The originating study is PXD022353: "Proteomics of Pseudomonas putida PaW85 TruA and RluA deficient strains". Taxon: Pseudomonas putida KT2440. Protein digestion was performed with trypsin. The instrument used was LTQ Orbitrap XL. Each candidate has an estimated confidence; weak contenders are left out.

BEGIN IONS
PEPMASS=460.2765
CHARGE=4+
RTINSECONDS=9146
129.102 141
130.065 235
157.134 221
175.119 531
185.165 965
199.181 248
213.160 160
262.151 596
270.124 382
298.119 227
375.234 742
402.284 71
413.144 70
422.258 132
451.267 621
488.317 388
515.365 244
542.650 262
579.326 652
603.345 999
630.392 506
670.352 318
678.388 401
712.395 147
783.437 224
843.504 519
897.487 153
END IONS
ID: VLADDRLVIGGVN(deam)LVKR (confidence 98%)
Modified residues: deamidation on N13 | Chemical formula: C81H144N24O24 | Calculated mass: 1837.0785 Da | Intensity explained: 39% | Backbone bonds with an ion: 8 of 16 | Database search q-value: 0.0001 | Precursor neutral mass: 1837.077 Da | Residues whose order the peaks leave open: V1-L2, A3-R6, V8-I9, G10-V12, V15-K16
Peak annotations: a2 185.165, y1 175.119, y8 843.504, y5 630.392, b6 670.352, y15³⁺ 542.650, y4 515.365, b7 783.437, b2 213.160, y8²⁺ 422.258, y3 402.284